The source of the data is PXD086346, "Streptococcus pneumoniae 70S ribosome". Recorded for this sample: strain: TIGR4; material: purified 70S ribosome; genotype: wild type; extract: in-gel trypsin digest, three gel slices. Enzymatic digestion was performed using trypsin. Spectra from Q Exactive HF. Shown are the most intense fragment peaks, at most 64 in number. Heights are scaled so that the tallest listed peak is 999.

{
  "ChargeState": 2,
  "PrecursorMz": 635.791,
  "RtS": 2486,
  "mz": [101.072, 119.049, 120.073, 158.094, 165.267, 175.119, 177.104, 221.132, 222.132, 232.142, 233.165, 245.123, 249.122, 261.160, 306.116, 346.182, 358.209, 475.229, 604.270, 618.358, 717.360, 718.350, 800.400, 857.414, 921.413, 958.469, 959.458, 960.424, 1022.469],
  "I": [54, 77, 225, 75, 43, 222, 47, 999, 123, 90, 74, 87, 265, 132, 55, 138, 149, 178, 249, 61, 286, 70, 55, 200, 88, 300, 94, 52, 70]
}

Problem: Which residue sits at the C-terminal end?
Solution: It is arginine (R).

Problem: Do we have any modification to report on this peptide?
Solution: Yes, record oxidation on M5.

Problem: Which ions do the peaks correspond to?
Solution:
y1 175.119
y2 232.142
y3 346.182
y4 475.229
y5 604.270
y6 717.360
y8 921.413
y9 1022.469
b2 249.122
y1-NH3 158.094
y8-CH4SO 857.414
a2 221.132

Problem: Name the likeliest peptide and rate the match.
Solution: TFTGM(ox)LEENGR
Certainty: 99%

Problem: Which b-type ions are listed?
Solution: b2.

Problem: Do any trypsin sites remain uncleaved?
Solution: None.

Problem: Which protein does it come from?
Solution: Oligopeptide transport ATP-binding protein AmiE (amiE, P0A2U8), residues 57 to 67.